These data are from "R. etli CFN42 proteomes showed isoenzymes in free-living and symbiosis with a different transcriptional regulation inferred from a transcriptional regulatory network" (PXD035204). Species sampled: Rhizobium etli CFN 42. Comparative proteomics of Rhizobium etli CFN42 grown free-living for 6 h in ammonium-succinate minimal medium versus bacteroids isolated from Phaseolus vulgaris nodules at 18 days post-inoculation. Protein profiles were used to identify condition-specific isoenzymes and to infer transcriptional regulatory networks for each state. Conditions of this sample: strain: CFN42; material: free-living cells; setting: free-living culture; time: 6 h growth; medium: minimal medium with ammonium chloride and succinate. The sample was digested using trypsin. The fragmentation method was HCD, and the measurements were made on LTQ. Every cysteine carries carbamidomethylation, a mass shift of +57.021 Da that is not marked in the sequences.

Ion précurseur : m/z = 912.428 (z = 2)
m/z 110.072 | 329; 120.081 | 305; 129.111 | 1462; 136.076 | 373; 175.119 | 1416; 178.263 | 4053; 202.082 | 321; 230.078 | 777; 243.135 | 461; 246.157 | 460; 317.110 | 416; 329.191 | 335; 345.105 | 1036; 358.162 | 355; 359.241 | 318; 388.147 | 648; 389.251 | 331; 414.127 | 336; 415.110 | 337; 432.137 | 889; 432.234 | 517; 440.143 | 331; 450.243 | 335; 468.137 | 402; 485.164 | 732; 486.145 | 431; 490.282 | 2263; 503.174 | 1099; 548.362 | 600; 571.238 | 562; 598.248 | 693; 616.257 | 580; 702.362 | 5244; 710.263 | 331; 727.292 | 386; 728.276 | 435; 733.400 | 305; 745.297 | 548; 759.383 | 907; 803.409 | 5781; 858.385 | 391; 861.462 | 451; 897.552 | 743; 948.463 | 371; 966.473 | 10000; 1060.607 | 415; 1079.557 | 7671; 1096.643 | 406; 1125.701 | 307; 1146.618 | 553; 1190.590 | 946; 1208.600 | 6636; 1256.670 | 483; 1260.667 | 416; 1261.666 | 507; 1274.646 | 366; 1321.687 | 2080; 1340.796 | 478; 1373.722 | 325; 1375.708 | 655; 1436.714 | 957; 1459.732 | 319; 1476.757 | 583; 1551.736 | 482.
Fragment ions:
m/z 175.12: y1
m/z 246.16: y2
m/z 359.24: y3
m/z 490.28: y4
m/z 702.36: y6
m/z 803.41: y7
m/z 966.47: y8
m/z 1079.56: y9
m/z 1208.60: y10
m/z 1321.69: y11
m/z 1436.71: y12
m/z 1551.74: y13
m/z 388.15: b4
m/z 503.17: b5
m/z 616.26: b6
m/z 745.30: b7
m/z 858.39: b8
m/z 948.46: y8-H2O
m/z 1190.59: y10-H2O
m/z 485.16: b5-H2O
m/z 486.15: b5-NH3
m/z 598.25: b6-H2O
m/z 727.29: b7-H2O
m/z 728.28: b7-NH3
m/z 202.08: internal-SN
m/z 230.08: internal-ND
m/z 243.14: internal-LE
m/z 317.11: internal-SND
m/z 345.11: internal-NDD
m/z 358.16: internal-DLE
m/z 432.14: internal-SNDD
m/z 136.08: imm(Y)
Possible sequences:
* ASNDDLELYTPDMLAR, probability 0.99
Modified residues: none
Chemical formula: C77H122N20O29S
Calculated mass: 1822.8407 Da
Cleavages seen: 12 of 15
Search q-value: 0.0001
Measured neutral mass: 1822.841 Da
Stretches of unproven order: A1-N3, P11-D12